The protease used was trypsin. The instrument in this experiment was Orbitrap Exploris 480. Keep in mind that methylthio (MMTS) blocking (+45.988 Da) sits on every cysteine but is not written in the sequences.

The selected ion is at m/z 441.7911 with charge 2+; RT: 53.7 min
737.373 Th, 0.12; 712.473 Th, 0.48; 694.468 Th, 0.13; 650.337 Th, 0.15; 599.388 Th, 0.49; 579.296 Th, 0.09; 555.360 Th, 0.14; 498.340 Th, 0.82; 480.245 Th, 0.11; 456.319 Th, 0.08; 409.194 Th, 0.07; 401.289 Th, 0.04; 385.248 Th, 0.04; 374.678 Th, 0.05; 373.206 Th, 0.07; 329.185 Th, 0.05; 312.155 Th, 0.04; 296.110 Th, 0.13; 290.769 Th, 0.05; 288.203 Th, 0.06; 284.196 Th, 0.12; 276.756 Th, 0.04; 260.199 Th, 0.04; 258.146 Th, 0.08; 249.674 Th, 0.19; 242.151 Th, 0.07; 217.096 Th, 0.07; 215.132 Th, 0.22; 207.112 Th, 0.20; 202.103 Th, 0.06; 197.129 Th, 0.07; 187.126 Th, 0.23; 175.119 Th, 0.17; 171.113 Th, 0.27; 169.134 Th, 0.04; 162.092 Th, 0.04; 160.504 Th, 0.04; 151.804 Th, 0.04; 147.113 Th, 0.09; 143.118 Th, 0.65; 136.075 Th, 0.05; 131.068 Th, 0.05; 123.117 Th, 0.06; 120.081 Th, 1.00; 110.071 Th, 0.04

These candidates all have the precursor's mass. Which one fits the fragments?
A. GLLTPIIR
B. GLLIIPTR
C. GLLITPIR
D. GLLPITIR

A

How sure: 99%
Assignments:
m/z 175.119: y1
m/z 288.203: y2
m/z 401.289: y3
m/z 498.340: y4
m/z 249.674: y4++
m/z 599.388: y5
m/z 712.473: y6
m/z 171.113: b2
m/z 284.196: b3
m/z 385.248: b4
m/z 694.468: y6-H2O
m/z 143.118: a2
Likely co-fragmented peptide: FSAVALCK (2+, m/z 442.72): y1 147.113, y2 296.110, y3 409.194, y5 579.296, y6 650.337, y7 737.373